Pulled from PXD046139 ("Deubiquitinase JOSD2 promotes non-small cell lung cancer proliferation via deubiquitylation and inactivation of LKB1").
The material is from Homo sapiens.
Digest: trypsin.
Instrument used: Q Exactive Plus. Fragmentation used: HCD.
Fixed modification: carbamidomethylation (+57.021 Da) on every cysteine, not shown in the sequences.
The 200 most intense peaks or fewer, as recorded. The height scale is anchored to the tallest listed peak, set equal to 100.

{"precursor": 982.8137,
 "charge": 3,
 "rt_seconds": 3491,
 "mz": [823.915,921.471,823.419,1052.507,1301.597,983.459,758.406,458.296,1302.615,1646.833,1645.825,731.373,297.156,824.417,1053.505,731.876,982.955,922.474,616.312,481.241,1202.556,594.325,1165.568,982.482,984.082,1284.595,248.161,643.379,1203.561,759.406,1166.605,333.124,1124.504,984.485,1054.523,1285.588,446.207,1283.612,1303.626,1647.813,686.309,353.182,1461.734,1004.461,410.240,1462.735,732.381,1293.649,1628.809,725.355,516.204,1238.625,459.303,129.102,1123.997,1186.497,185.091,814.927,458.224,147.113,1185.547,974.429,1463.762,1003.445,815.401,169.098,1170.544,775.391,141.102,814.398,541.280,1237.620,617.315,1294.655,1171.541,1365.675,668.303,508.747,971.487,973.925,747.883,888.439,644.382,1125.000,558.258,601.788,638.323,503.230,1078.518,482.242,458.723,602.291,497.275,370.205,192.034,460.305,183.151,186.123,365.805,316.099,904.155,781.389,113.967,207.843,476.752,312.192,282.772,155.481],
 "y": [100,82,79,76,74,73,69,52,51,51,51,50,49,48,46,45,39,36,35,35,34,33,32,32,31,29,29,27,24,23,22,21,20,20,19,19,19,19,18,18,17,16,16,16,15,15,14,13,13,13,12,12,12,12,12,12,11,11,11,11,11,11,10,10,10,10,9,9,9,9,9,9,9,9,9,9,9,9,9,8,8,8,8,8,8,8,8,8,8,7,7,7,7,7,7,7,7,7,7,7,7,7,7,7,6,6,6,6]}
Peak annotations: 147.113 [y1 +K], 248.161 [y2 +T], 458.296 [y4 +PI], 643.379 [y6 +GQ], 758.406 [y7 +N[Deamidated]], 921.471 [y8 +Y], 1052.507 [y9 +M], 1293.649 [y11 +QI], 1461.734 [y13 +PA], 731.373 [y13 2+], 1645.825 [y15 +PS], 823.419 [y15 2+], 333.124 [b3 +M[Oxidation]GQ], 446.207 [b4 +L], 503.230 [b5 +G], 616.312 [b6 +L], 1202.556 [b12], 1301.597 [b13 +V], 129.102 [y1-H2O], 638.323 [y11-H2O 2+], 1628.809 [y15-NH3], 814.398 [y15-H2O 2+], 316.099 [b3-NH3], 1237.620 [b13-CH4SO], 1283.612 [b13-H2O], 1284.595 [b13-NH3], 141.102 [int. PA-CO], 169.098 [int. PA], 185.091 [int. PS], 297.156 [int. PAQ], 312.192 [int. PIT], 353.182 [int. PSPA], 410.240 [int. PAQI], 481.241 [int. PSPAQ], 541.280 [int. PAQIM], 594.325 [int. PSPAQI], 459.303 [y4 iso1], 460.305 [y4 iso2], 482.242 [int. PSPAQ iso1], 617.315 [b6 iso1], 644.382 [y6 iso1], 731.876 [y13 2+ iso1], 732.381 [y13 2+ iso2], 759.406 [y7 iso1], 823.915 [y15 2+ iso1], 824.417 [y15 2+ iso2], 922.474 [y8 iso1], 1053.505 [y9 iso1], 1203.561 [b12 iso1], 1238.625 [b13-CH4SO iso1], 1285.588 [b13-NH3 iso1], 1294.655 [y11 iso1], 1462.735 [y13 iso1], 1646.833 [y15 iso1]
Putative peptide: M[Oxidation]GQLGLGNQTDAVPSPAQIMYN[Deamidated]GQPITK (almost certain, 99%)
Formula: C126H204N34O43S2 | Calculated monoisotopic mass: 2945.4263 Da | Bond coverage: 15 of 27 | Protein's organism: Homo sapiens | Observed mass: 2945.419 Da | Residues whose order the peaks leave open: M1-Q3, G7-A12, P14-S15, P16-A17, Q18-I19, G23-Q24, P25-I26